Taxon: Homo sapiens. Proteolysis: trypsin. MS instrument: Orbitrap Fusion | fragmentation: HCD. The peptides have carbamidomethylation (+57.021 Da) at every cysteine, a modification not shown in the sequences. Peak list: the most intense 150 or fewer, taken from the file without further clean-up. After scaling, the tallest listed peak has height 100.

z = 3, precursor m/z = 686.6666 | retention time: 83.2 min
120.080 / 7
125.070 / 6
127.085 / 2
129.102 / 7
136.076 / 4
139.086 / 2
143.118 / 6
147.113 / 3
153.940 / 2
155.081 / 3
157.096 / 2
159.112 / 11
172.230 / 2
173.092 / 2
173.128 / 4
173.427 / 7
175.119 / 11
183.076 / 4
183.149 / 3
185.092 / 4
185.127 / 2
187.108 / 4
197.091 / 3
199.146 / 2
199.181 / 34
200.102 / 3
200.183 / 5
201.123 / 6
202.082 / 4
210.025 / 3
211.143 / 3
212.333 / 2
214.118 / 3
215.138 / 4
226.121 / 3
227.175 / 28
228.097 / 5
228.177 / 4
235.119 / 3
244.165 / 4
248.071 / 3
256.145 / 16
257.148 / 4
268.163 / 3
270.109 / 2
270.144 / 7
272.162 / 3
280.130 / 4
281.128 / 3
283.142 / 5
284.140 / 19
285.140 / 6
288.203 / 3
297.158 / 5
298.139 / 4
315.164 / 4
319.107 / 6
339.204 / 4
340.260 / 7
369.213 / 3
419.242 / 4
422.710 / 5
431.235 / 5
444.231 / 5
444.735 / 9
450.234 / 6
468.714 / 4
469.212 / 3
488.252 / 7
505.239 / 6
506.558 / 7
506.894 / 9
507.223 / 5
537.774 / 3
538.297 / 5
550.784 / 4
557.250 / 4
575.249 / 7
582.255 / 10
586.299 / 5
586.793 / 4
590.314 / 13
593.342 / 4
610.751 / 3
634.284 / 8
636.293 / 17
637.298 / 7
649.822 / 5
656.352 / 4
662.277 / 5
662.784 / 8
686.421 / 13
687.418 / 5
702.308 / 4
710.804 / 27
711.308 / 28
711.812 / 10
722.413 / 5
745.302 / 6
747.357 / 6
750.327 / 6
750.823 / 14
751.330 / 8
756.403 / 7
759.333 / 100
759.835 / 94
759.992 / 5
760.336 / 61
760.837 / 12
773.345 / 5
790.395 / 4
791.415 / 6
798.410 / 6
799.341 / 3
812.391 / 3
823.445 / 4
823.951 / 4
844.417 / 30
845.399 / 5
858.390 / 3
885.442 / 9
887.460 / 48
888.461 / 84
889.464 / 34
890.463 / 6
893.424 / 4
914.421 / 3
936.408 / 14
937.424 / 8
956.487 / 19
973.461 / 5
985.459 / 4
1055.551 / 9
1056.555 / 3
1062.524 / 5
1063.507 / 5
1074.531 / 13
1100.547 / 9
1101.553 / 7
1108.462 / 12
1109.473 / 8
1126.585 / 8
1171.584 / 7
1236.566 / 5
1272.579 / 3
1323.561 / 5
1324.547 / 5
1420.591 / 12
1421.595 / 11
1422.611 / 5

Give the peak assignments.
175.119  y1 +R
419.242  y3 +PF
636.293  y5 +GC
773.345  y6 +H
936.408  y7 +Y
468.714  y7++
1108.462  y9 +GD
1323.561  y11 +SQ
662.277  y11++
1420.591  y12 +P
710.804  y12++
759.333  y13++ +P
227.175  b2 +II
340.260  b3 +L
750.327  y13-H2O++
750.823  y13-NH3++
199.181  a2
297.158  int(LSN-H2O)
315.164  int(LSN)
582.255  int(PPSQGD)
120.080  immonium F
136.076  immonium Y
200.183  a2 iso1
228.177  b2 iso1
469.212  y7++ iso1
637.298  y5 iso1
662.784  y11++ iso1
711.308  y12++ iso1
711.812  y12++ iso2
751.330  y13-NH3++ iso1
759.835  y13++ iso1
760.336  y13++ iso2
760.837  y13++ iso3
1109.473  y9 iso1
1421.595  y12 iso1

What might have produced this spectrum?
IILSNPPSQGDYHGCPFR
Est. probability: 99%

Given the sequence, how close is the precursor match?
Compared with the calculated m/z (686.6669), the error amounts to -0.4 ppm.